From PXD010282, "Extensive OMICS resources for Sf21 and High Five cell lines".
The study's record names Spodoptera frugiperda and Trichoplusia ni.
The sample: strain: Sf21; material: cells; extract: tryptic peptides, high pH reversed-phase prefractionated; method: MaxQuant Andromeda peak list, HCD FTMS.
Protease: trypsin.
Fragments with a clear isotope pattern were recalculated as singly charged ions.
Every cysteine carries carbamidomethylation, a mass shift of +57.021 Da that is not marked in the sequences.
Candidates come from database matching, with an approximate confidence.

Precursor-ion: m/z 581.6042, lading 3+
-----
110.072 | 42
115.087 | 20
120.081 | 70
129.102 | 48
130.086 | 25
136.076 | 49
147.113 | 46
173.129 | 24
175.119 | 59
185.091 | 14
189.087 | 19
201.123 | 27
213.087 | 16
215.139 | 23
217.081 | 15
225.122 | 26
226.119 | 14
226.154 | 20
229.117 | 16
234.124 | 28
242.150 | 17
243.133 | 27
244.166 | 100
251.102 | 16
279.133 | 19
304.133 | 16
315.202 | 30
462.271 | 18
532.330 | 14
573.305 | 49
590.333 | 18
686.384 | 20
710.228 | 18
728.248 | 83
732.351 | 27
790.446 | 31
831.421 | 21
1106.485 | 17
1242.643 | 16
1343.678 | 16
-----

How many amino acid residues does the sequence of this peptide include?
It contains 16 residues.

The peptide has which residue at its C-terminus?
Lysine, K.

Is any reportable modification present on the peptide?
No modifications to list.

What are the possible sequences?
DTSHDDGPQSLQFAPK
Posterior probability: 0.99

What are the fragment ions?
147.11,y1
244.17,y2
315.20,y3
462.27,y4
590.33,y5
790.45,y7
217.08,b2
728.25,b7
129.10,y1-H2O
130.09,y1-NH3
226.15,y2-H2O
573.31,y5-NH3
686.38,y6-NH3
189.09,a2
173.13,int(SL-CO)
201.12,int(SL)
226.12,int(PQ)
242.15,int(LQ)
110.07,H immonium
120.08,F immonium

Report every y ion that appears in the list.
y1, y2, y3, y4, y5 and y7.

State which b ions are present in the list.
b2 and b7.